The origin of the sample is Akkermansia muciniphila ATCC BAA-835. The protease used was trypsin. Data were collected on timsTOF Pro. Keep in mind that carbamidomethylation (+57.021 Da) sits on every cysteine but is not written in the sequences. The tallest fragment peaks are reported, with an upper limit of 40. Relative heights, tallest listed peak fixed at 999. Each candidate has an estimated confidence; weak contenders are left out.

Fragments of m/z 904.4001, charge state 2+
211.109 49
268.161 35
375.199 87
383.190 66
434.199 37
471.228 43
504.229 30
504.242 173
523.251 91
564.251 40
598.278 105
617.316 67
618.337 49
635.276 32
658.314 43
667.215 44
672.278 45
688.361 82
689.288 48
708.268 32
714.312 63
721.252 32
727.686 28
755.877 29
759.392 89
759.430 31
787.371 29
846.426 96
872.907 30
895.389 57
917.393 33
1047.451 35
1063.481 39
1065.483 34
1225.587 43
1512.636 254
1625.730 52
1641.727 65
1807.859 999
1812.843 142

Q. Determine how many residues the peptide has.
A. 18 amino acid residues.

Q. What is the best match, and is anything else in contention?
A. {"[Gln->pyro-Glu]-QAISSAGM[Oxidation]GCSAAIEAER": "99%"}

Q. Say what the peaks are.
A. a3 268.161; y3 375.199; b4 383.190; y4 504.242; b6-18 523.251; b7 598.278; y5 617.316; y6 688.361; y7 759.392; y8 846.426; prec-18(2+) 895.389; y10 1063.481; y15 1512.636; y16 1625.730

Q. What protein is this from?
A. Thioredoxin reductase (Amuc_1269, B2URK9), residues 287 to 304.